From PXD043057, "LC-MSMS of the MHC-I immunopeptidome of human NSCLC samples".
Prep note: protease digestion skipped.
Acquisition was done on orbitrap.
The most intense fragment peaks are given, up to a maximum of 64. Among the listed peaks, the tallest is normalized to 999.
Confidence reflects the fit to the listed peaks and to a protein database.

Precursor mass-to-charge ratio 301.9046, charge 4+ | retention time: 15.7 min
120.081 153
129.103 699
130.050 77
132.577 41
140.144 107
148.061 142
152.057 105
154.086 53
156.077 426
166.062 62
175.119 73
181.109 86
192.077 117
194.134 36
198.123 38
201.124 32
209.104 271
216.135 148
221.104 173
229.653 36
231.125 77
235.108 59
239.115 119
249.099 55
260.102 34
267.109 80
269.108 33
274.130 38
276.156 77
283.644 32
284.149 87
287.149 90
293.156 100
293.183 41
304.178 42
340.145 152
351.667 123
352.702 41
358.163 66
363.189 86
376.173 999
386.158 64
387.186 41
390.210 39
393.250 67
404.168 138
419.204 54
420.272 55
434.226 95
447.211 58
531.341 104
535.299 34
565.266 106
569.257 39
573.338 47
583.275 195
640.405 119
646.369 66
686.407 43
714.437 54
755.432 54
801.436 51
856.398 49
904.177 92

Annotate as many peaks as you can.
imm F: 120.081
y1: 156.077
a2: 239.115
b2-H2O: 249.099
b4^2: 260.102
b2: 267.109
a3: 376.173
b3-H2O: 386.158
b3: 404.168
internal DFR: 419.204
internal FRVK: 531.341
y5: 686.407
y6: 801.436

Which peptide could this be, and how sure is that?
HEHDFRVKH
How sure: 0.99